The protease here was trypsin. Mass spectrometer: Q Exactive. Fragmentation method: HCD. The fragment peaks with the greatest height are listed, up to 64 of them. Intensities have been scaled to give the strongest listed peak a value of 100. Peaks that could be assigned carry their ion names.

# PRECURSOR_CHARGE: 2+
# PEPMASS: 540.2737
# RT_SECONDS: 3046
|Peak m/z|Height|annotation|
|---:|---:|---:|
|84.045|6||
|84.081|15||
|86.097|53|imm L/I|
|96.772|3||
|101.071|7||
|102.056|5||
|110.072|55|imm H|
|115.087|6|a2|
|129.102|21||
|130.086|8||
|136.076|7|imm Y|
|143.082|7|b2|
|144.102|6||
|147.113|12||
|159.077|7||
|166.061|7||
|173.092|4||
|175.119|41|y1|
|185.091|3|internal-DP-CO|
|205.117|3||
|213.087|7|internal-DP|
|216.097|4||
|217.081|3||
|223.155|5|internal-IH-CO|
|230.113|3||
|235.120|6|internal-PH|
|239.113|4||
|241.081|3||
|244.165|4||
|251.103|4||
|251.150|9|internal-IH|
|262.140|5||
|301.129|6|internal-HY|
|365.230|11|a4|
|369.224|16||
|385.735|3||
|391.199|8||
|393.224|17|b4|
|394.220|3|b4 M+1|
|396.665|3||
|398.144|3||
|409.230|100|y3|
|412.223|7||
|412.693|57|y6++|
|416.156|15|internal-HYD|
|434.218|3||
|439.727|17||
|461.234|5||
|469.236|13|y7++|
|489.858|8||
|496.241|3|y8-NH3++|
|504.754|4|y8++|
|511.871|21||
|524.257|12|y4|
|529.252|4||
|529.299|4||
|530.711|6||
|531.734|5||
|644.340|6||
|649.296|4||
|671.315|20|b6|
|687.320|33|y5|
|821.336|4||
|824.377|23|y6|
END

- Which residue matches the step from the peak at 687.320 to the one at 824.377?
  That is a gap of 137.057, so it matches histidine (H) (residue mass 137.059).

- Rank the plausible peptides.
  AAIHYDPHR
Confidence: 99%

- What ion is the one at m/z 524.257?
  The ion y4 gives the peak at m/z 524.257; it corresponds to the last 4 residues (DPHR), charge 1+.

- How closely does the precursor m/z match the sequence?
  A theoretical m/z of 540.2727 puts the error at +1.9 ppm.

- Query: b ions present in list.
  b2, b4 and b6.